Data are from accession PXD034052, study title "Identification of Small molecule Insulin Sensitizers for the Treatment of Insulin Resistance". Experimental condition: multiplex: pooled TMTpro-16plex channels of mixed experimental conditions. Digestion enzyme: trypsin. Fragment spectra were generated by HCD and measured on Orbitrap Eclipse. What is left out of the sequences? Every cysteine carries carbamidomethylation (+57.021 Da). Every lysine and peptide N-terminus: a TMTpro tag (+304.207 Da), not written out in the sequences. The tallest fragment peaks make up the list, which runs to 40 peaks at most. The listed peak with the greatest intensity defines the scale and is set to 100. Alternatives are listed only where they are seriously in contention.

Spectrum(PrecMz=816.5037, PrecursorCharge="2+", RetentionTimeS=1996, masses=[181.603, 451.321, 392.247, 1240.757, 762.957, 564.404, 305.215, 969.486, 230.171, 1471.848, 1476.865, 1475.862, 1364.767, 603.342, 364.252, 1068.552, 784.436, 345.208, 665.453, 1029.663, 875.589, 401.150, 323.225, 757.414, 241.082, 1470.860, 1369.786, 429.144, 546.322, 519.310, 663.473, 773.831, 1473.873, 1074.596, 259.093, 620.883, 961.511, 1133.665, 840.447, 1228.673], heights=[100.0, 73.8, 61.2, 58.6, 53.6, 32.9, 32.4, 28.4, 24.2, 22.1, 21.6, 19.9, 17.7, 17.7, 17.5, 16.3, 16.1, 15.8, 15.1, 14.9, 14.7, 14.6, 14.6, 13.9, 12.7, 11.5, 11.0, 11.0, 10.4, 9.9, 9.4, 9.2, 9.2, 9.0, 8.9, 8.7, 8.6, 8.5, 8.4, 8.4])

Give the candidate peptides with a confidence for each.
* SPGGPGPLTLK (0.99)

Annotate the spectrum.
{"y1": 451.321, "b1": 392.247, "y10": 1240.757, "y2": 564.404, "cleaved tag": 305.215, "b4": 603.342, "a1": 364.252, "y3": 665.453, "y7": 1029.663, "y5": 875.589, "b6": 757.414, "b3": 546.322, "y10(2+)": 620.883}